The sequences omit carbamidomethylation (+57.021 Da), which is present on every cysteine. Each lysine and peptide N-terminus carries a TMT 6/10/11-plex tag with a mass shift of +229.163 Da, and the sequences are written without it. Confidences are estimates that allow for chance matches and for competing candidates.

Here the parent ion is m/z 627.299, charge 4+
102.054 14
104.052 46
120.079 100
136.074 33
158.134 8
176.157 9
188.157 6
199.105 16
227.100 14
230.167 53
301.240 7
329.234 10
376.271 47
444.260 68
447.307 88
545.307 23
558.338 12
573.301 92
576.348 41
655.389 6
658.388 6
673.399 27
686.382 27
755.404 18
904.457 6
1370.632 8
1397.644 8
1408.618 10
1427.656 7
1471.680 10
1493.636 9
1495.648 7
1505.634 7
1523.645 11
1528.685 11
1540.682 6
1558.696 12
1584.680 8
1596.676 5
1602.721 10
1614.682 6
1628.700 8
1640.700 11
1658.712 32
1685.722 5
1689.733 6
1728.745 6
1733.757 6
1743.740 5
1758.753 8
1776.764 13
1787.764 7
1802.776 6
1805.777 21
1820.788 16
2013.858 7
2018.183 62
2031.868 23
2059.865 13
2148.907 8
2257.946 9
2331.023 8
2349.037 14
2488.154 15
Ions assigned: -
Candidate: not identified

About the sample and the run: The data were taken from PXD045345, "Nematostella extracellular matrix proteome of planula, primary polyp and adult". The specimen is from Nematostella vectensis. Experimental condition: material: decellularized mesoglea (extracellular matrix). Digestion enzyme: trypsin. Mass spectrometer used: Q Exactive.